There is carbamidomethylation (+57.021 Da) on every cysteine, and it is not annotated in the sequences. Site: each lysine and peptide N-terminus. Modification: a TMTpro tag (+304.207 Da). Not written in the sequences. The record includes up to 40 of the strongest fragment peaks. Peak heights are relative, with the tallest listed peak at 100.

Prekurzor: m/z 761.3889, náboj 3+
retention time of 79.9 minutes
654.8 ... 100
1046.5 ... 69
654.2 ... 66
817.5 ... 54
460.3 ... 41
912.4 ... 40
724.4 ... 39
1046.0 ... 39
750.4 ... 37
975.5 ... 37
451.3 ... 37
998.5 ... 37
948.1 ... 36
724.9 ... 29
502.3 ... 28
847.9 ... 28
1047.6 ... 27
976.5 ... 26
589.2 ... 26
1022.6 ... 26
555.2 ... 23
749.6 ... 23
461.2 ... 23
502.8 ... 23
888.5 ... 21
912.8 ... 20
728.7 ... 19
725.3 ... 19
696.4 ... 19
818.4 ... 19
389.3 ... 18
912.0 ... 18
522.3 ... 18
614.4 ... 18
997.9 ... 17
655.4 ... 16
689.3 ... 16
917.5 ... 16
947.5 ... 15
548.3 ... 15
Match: TCSPASLSQASADLEATLR (prob. 90%)
Mods: only the fixed ones | Share of listed intensity explained: 54% | Bond coverage: 9 of 18 | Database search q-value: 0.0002 | From protein: E3 ubiquitin/ISG15 ligase TRIM25 (TRIM25, Q14258) | Position in protein: 185-203 | Protein's organism: Homo sapiens | Precursor neutral mass: 2281.145 Da | Residues whose order the peaks leave open: T1-P4, A5-Q9, D13-L14, L18-R19
Annotation: 389.3 (y3+) | 460.3 (y4+) | 589.2 (y5+) | 817.5 (y7+) | 888.5 (y8+) | 975.5 (y9+) | 1046.5 (y10+) | 750.4 (b4+) | 654.8 (b10++) | 847.9 (b14++) | 912.4 (b15++) | 947.5 (b16++) | 998.5 (b17++) | 548.3 (b2-H2O+) | 724.4 (b12-H2O++) | 818.4 (y7+ isotope) | 976.5 (y9+ isotope) | 1047.6 (y10+ isotope)

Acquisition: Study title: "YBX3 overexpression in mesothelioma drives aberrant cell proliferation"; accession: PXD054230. Sampled organism(s): Homo sapiens. Sample conditions: material: cultured cells; mixed conditions: mesothelioma patient-derived cell lines 7T, 8T, 13T and healthy primary control cells. The sample was digested using trypsin. The peptide ions were fragmented by CID; the mass spectrometer was Orbitrap Fusion Lumos. Fragment tolerance: 0.5 m/z.